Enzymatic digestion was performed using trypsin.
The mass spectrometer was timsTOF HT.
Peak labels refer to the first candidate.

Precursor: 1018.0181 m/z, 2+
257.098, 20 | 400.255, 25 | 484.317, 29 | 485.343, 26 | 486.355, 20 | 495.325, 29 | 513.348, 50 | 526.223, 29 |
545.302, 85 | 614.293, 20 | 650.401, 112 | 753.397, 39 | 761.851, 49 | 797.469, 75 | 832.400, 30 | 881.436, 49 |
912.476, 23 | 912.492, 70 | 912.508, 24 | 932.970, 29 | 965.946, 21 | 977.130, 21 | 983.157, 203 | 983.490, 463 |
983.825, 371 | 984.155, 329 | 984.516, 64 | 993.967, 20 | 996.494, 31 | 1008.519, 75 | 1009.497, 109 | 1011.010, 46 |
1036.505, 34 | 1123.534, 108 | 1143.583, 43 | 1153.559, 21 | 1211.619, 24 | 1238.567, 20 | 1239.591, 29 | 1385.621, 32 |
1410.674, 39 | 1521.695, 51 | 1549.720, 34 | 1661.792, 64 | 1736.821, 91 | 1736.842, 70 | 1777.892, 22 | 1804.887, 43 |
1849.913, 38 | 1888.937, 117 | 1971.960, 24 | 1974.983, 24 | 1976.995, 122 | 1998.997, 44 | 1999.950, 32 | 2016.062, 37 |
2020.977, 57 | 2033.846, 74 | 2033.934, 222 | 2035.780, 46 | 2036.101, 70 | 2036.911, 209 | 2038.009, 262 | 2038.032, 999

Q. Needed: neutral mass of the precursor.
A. The value is 2034.022 Da, the product of (m/z − 1.00728) and 2.

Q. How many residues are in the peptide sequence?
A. The peptide is 18 residues long.

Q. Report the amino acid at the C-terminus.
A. K, lysine.

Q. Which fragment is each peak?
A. {"b17": 1888.937, "b6": 650.401, "parent-NH3++": 1009.497, "y10": 1123.534, "y15": 1736.821, "y5": 545.302, "b7": 797.469, "b8": 912.492, "b15": 1661.792, "b5": 513.348, "y13++": 761.851, "y16": 1849.913, "y9": 1036.505, "y12": 1385.621, "b5-H2O": 495.325, "a5": 485.343, "b4": 400.255, "y11": 1238.567}

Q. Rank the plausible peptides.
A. GKITLHFDSTNFEGNVQK 0.99

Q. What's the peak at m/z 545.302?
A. You are looking at y5 at m/z 545.302, which corresponds to the last 5 residues (GNVQK), charge 1+.

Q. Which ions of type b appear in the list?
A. b4, b5, b6, b7, b8, b15 and b17.

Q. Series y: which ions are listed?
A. y5, y9, y10, y11, y12, y13, y15 and y16.